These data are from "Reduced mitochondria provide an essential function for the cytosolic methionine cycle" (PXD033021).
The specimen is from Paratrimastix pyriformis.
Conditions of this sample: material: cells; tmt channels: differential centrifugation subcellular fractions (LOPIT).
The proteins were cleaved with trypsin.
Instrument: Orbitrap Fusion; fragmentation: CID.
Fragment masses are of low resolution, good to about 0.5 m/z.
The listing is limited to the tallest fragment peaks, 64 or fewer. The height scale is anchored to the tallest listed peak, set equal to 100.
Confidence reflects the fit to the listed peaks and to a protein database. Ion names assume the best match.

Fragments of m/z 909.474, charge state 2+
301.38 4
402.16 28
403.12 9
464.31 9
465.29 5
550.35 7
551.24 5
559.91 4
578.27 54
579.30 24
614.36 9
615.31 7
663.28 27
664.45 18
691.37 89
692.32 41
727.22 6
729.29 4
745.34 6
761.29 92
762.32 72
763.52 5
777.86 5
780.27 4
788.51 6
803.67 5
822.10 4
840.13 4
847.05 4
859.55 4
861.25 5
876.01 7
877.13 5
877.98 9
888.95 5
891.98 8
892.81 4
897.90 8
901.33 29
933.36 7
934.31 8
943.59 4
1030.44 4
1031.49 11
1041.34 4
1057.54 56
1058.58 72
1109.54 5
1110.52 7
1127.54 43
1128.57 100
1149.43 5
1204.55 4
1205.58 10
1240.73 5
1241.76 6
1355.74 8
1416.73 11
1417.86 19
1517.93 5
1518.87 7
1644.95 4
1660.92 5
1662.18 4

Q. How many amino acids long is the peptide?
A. Residues: 14.

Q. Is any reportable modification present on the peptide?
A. Modified: yes (a TMT 6/10/11-plex tag on the N-terminus).

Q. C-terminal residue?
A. R, arginine.

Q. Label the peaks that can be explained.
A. 402.16 [y3] | 614.36 [y5] | 761.29 [y6] | 933.36 [y8] | 1030.44 [y9] | 1127.54 [y10] | 1240.73 [y11] | 464.31 [b2] | 578.27 [b3] | 691.37 [b4] | 788.51 [b5] | 1057.54 [b8] | 1204.55 [b9] | 1416.73 [b11] | 1109.54 [y10-H2O] | 1110.52 [y10-NH3] | 550.35 [a3] | 663.28 [a4] | 901.33 [p-NH3++] | 403.12 [y3 isotope] | 579.30 [b3 isotope] | 692.32 [b4 isotope]

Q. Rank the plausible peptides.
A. {"[TMT6plex]-AYNLPPGDFPDINR": "99%"}